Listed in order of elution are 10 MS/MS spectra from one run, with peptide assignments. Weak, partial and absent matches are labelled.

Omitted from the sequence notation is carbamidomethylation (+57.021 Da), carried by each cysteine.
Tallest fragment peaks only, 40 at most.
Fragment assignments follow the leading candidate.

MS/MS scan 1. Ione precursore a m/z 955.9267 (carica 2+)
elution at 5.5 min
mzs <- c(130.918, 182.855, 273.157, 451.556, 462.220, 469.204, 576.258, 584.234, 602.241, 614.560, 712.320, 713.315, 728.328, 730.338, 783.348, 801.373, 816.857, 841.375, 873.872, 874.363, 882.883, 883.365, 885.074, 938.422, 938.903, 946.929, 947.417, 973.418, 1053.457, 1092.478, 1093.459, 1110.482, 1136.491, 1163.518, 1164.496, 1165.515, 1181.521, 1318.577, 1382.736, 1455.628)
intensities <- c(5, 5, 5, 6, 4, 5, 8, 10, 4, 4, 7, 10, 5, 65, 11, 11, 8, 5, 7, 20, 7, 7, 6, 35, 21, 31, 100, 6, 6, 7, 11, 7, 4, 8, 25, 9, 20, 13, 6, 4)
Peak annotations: 462.22 = y4 | 576.26 = y5 +N | 801.37 = y8 +APG | 938.42 = y9 +H | 1053.46 = y10 +D | 1318.58 = y12 +HQ | 1455.63 = y13 +H | 728.33 = y13²⁺ | 730.34 = b6 | 973.42 = b8 +QD | 1110.48 = b9 +H | 1181.52 = b10 +A | 882.88 = b16²⁺ | 712.32 = b6-H2O | 713.32 = b6-NH3 | 841.38 = b7-NH3 | 1092.48 = b9-H2O | 1093.46 = b9-NH3 | 1163.52 = b10-H2O | 1164.50 = b10-NH3 | 816.86 = b15-NH3²⁺ | 873.87 = b16-H2O²⁺ | 874.36 = b16-NH3²⁺ | 946.93 = precursor-H2O²⁺ | 947.42 = precursor-NH3²⁺ | 469.20 = int PGNAE | 584.23 = int PGNAED
Top hit: QAQQHHQDHAPGNAEDK
Certainty: very high, 99%
Precursor error: -1.4 ppm | Matched intensity: 83% | Backbone bonds with an ion: 10 of 16

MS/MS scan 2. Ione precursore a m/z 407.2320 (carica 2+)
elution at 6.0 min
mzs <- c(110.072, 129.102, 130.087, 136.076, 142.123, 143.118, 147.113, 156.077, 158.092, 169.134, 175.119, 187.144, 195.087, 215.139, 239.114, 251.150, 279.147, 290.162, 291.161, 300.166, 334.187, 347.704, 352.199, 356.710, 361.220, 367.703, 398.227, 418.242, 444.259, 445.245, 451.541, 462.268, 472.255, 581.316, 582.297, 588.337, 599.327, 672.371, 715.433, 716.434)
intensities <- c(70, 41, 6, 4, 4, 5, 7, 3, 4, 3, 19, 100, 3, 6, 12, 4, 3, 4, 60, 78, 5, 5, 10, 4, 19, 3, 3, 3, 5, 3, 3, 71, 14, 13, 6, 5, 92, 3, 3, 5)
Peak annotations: 175.12 = y1 +R | 361.22 = y3 +SV | 462.27 = y4 +T | 599.33 = y5 +H | 300.17 = y5²⁺ | 356.71 = y6²⁺ +I | 215.14 = b2 +TI | 352.20 = b3 +H | 158.09 = y1-NH3 | 444.26 = y4-H2O | 445.25 = y4-NH3 | 581.32 = y5-H2O | 582.30 = y5-NH3 | 291.16 = y5-H2O²⁺ | 347.70 = y6-H2O²⁺ | 334.19 = b3-H2O | 187.14 = a2 | 398.23 = precursor-H2O²⁺ | 239.11 = int HT | 251.15 = int IH | 110.07 = imm(H)
Top hit: TIHTSVR
Certainty: very high, 99%
Precursor error: -1.2 ppm | Matched intensity: 83% | Backbone bonds with an ion: 5 of 6

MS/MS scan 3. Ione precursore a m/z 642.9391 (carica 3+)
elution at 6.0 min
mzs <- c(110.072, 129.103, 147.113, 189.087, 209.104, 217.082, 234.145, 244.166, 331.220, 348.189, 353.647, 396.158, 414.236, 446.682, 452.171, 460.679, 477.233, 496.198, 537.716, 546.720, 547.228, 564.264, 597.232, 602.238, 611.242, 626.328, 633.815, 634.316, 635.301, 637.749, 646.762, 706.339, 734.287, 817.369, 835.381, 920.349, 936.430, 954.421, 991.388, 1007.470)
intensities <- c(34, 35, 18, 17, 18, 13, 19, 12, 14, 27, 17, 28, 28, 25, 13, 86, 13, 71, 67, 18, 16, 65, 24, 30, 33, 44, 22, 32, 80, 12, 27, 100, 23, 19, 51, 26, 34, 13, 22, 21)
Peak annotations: 147.11 = y1 +K | 234.15 = y2 +S | 348.19 = y3 +N | 477.23 = y4 +E | 564.26 = y5 +S | 635.30 = y6 +A | 706.34 = y7 +A | 835.38 = y8 +E | 936.43 = y9 +T | 1007.47 = y10 +A | 217.08 = b2 +DT | 597.23 = b5 +NHE | 734.29 = b6 +H | 396.16 = b7²⁺ +G | 920.35 = b8 +E | 460.68 = b8²⁺ | 991.39 = b9 +A | 496.20 = b9²⁺ | 546.72 = b10²⁺ +T | 611.24 = b11²⁺ +E | 646.76 = b12²⁺ +A | 129.10 = y1-H2O | 817.37 = y8-H2O | 452.17 = b8-NH3²⁺ | 537.72 = b10-H2O²⁺ | 602.24 = b11-H2O²⁺ | 189.09 = a2 | 110.07 = imm(H)
Top hit: DTNHEHGEATEAASENSK
Certainty: very high, 99%
Precursor error: -1.7 ppm | Matched intensity: 80% | Backbone bonds with an ion: 14 of 17

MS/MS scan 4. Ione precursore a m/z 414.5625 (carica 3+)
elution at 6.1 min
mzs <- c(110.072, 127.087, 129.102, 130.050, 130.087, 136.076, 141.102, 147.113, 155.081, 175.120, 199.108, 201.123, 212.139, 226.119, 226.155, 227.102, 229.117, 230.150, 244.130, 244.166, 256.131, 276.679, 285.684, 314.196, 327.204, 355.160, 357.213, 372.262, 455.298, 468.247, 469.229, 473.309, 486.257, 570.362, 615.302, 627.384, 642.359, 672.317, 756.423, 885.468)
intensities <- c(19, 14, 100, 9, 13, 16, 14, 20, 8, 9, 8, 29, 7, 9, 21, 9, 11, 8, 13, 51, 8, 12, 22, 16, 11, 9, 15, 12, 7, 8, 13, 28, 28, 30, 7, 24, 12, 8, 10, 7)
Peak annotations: 147.11 = y1 +K | 244.17 = y2 +P | 372.26 = y3 +K | 473.31 = y4 +T | 570.36 = y5 +P | 285.68 = y5²⁺ | 627.38 = y6 +G | 314.20 = y6²⁺ | 756.42 = y7 +E | 885.47 = y8 +E | 244.13 = b2 +KD | 357.21 = b3 +L | 486.26 = b4 +E | 615.30 = b5 +E | 672.32 = b6 +G | 129.10 = y1-H2O | 130.09 = y1-NH3 | 226.16 = y2-H2O | 455.30 = y4-H2O | 276.68 = y5-H2O²⁺ | 226.12 = b2-H2O | 227.10 = b2-NH3 | 468.25 = b4-H2O | 469.23 = b4-NH3 | 127.09 = int GP-CO | 155.08 = int GP | 199.11 = int PT | 201.12 = int DL-CO | 212.14 = int TK-H2O | 229.12 = int DL | 230.15 = int TK | 256.13 = int GPT | 327.20 = int PTK
Top hit: KDLEEGPTKPK
Certainty: very high, 99%
Precursor error: -0.5 ppm | Matched intensity: 87% | Backbone bonds with an ion: 9 of 10

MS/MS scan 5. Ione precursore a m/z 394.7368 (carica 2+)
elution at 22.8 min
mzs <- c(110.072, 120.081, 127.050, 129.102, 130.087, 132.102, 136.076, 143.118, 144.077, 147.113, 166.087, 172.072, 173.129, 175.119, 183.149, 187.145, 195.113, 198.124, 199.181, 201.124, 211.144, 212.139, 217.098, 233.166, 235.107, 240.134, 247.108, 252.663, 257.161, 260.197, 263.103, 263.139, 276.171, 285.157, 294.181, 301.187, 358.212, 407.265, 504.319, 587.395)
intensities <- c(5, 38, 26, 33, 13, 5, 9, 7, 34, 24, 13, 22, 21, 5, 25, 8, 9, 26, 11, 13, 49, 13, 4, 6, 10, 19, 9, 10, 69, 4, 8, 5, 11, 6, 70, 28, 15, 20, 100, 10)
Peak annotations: 147.11 = y1 +K | 294.18 = y2 +F | 407.27 = y3 +L | 504.32 = y4 +P | 252.66 = y4²⁺ | 285.16 = b3 +NLG | 129.10 = y1-H2O | 130.09 = y1-NH3 | 276.17 = y2-H2O | 257.16 = a3 | 183.15 = int PL-CO | 211.14 = int PL | 358.21 = int PLF | 120.08 = imm(F)
Top hit: NLGPLFK
Certainty: high, 90%
Precursor error: -0.2 ppm | Matched intensity: 59% | Backbone bonds with an ion: 4 of 6

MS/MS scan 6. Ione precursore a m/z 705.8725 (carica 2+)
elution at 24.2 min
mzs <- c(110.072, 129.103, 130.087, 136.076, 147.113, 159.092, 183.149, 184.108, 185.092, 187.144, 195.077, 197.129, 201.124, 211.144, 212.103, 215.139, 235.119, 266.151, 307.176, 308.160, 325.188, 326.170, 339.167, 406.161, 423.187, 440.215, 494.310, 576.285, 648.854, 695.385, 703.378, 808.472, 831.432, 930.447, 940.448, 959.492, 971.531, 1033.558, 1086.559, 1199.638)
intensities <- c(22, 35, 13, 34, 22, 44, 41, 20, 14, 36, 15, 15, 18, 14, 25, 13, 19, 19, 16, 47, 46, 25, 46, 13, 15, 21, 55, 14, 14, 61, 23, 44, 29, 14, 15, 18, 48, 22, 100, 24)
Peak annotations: 147.11 = y1 +K | 494.31 = y4 +PHI | 695.39 = y6 +SN | 808.47 = y7 +L | 971.53 = y8 +Y | 1086.56 = y9 +D | 1199.64 = y10 +I | 648.85 = y11²⁺ +P | 212.10 = b2 +NP | 325.19 = b3 +I | 440.22 = b4 +D | 576.29 = b10²⁺ | 129.10 = y1-H2O | 130.09 = y1-NH3 | 195.08 = b2-NH3 | 307.18 = b3-H2O | 308.16 = b3-NH3 | 423.19 = b4-NH3 | 184.11 = a2 | 183.15 = int PI-CO | 201.12 = int LS | 211.14 = int PI | 235.12 = int PH | 326.17 = int PID | 110.07 = imm(H) | 136.08 = imm(Y)
Top hit: NPIDYLSNPHIK
Certainty: very high, 99%
Precursor error: +0.1 ppm | Matched intensity: 72% | Backbone bonds with an ion: 9 of 11

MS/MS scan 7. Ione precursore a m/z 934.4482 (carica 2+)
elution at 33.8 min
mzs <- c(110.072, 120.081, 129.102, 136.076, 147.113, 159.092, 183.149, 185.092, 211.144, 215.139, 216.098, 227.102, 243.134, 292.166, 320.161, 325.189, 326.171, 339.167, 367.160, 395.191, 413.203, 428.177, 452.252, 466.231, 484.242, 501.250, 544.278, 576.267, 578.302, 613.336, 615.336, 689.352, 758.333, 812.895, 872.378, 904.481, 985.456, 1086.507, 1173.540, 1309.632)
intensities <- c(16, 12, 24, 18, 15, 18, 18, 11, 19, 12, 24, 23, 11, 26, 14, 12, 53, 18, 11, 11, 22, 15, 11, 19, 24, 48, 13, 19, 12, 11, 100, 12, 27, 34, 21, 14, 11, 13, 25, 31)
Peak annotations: 147.11 = y1 +K | 1309.63 = y11 | 216.10 = b2 +SQ | 129.10 = y1-H2O | 292.17 = y2-H2O | 428.18 = b4-H2O | 136.08 = imm(Y)
Top hit: SQETIGSLNEEIEQYK
Certainty: low, 60%

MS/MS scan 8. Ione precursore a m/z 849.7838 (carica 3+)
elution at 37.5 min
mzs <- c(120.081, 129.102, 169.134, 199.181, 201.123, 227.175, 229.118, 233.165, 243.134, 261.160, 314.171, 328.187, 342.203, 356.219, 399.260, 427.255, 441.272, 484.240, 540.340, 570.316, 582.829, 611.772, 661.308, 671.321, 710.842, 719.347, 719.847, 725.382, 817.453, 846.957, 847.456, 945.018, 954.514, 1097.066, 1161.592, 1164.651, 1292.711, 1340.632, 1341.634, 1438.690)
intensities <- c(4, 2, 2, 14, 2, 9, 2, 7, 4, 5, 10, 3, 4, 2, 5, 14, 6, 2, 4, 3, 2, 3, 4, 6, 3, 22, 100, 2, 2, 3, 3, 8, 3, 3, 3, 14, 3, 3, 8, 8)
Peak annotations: 817.45 = y7 | 954.51 = y8 +H | 1164.65 = y10 +PI | 582.83 = y10²⁺ | 1292.71 = y11 +Q | 846.96 = y15²⁺ | 945.02 = y17²⁺ +PV | 227.18 = b2 +LL | 356.22 = b3 +E | 199.18 = a2 | 847.46 = y15²⁺ iso1
Top hit: LLESSEPVSEALQPIHNQLSTVR
Certainty: high, 90%
Precursor error: -1.7 ppm | Matched intensity: 21% | Backbone bonds with an ion: 8 of 22

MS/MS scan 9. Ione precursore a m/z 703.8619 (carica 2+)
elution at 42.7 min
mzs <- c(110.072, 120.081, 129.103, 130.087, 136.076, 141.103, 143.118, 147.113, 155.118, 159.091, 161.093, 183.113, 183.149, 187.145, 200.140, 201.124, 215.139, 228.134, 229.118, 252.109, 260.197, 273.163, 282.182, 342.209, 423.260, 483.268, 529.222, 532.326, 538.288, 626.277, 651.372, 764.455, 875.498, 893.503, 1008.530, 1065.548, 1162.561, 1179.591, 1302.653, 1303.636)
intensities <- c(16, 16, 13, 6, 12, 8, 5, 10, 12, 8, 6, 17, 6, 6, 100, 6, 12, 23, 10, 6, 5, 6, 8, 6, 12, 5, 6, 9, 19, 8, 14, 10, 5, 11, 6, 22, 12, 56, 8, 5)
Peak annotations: 147.11 = y1 +K | 260.20 = y2 +L | 423.26 = y3 +Y | 538.29 = y4 +D | 651.37 = y5 +I | 764.46 = y6 +L | 893.50 = y7 +E | 1008.53 = y8 +D | 1065.55 = y9 +G | 1179.59 = y10 +N | 228.13 = b2 +NI | 129.10 = y1-H2O | 130.09 = y1-NH3 | 1162.56 = y10-NH3 | 200.14 = a2 | 201.12 = int ID-CO | 229.12 = int ID | 136.08 = imm(Y)
Top hit: NINGDELIDYLK
Certainty: very high, 99%
Precursor error: +0.2 ppm | Matched intensity: 65% | Backbone bonds with an ion: 10 of 11

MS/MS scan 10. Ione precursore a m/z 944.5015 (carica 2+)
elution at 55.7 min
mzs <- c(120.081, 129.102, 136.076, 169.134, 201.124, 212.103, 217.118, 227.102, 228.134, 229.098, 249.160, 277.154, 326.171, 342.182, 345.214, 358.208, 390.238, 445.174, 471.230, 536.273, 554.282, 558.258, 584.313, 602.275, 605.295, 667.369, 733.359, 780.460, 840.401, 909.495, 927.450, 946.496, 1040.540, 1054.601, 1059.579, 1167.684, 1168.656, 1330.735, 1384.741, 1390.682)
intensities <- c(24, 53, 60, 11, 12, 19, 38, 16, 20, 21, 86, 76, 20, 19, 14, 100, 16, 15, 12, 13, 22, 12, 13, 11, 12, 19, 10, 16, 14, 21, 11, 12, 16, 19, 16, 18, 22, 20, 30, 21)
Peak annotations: 358.21 = y3 +PNK | 1167.68 = y11 | 1330.74 = y12 +Y | 445.17 = b4 | 558.26 = b5 +L | 129.10 = y1-H2O | 342.18 = int PML | 390.24 = int LYL | 733.36 = int PMLYLD | 136.08 = imm(Y)
Top hit: DTPMLYLDAVQGLIPNK
Certainty: high, 90%
Precursor error: +3.8 ppm | Matched intensity: 33% | Backbone bonds with an ion: 4 of 16

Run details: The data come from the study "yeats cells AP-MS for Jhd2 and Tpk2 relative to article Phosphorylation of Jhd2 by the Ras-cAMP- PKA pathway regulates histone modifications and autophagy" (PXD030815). In terms of species, the sample is from Saccharomyces cerevisiae. Experimental condition: material: affinity-purified protein complexes from cell lysate; medium: YPD rich medium; time: grown to OD600 1.0; extract: anti-FLAG or IgG bead affinity purification, on-bead trypsin digest. Digestion enzyme: trypsin. Instrument: Q Exactive HF; fragmentation: HCD.